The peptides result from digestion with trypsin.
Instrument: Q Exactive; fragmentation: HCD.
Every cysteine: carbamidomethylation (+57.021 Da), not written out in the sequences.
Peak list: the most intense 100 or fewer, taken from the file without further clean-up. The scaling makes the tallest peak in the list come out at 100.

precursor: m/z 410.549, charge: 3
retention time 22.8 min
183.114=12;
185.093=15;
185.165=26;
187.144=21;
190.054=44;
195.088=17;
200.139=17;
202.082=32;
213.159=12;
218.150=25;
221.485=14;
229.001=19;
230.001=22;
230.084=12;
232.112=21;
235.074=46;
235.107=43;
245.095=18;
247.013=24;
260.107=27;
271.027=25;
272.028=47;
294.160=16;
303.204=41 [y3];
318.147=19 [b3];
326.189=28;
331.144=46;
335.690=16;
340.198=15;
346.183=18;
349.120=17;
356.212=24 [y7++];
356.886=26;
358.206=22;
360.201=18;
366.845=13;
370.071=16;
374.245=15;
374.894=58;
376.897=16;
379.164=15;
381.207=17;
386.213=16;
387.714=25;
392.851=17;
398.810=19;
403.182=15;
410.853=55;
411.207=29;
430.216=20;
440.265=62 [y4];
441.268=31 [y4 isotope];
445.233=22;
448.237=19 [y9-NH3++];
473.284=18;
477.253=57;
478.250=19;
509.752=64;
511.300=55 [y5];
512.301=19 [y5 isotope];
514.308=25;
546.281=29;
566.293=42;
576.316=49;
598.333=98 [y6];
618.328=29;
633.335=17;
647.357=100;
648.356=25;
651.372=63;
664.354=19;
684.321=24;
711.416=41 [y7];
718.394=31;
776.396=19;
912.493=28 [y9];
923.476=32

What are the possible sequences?
AVM(ox)SNLSAHGVK, 0.99